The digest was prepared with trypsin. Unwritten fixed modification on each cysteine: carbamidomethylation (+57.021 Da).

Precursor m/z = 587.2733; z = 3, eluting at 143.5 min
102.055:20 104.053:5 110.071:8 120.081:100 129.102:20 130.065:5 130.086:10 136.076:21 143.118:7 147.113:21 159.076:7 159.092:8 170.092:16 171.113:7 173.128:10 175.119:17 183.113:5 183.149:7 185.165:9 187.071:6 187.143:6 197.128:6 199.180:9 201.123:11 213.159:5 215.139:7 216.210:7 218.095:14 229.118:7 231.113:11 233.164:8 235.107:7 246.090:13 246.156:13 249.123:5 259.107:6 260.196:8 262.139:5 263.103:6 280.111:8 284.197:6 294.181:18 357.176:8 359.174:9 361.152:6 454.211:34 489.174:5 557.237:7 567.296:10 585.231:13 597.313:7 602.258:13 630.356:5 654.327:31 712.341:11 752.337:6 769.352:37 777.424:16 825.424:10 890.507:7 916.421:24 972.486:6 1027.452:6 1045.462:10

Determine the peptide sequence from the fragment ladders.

The 3+ precursor ion, m/z 587.2733, has neutral mass 1758.798 Da.

Stepping through the y ions from the C-terminus, beginning from water plus a proton (19.018):
y1 147.113: +128.095 = K
y2 294.181: +147.068 = F
y3 454.211: +160.030 = C(+57.02)
y4 567.296: +113.085 = L/I
y5 654.327: +87.031 = S
y6 769.352: +115.025 = D
y7 916.421: +147.069 = F
y8 1045.462: +129.041 = E
Subtracting the last y ion from MH+: 714.34 = an unresolved gap

The b series is read from the N-terminus and starts from a proton (1.007):
b2 246.090: +245.083 = tentatively M + N, order unknown
b3 359.174: +113.084 = L/I
b? 602.258: +243.084 = tentatively D + Q, or E + N, or G + W, order unknown

Across the two ladders, b 602.258 to the complement of y 1045.462: 113.09 = L/I

That gives <gap 245.083>L<gap 243.084>LEFDSLCFK; these steps do not settle the rest. Mass does not tell L from I, so L stands for either.

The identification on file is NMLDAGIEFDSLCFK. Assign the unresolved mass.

245.083 Da is NM, whose residues add up to 245.083.
243.084 Da is DAG, whose residues add up to 243.086.
Calculated mass 1758.796 Da; observed 1758.798 Da.

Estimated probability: 0.99
Labelled peaks:
102.055,immonium E
104.053,immonium M
120.081,immonium F
129.102,y1-H2O
130.086,y1-NH3
143.118,internal-GI-CO
147.113,y1
159.076,internal-DA-CO
171.113,internal-GI
173.128,internal-SL-CO
183.113,internal-SL-H2O
187.071,internal-DA
201.123,internal-SL
218.095,a2
229.118,internal-LD
235.107,internal-FD-CO
246.090,b2
263.103,internal-FD
294.181,y2
357.176,internal-LDAG
359.174,b3
361.152,internal-SLC
454.211,y3
567.296,y4
585.231,b6-NH3
602.258,b6
654.327,y5
769.352,y6
916.421,y7
1027.452,y8-H2O
1045.462,y8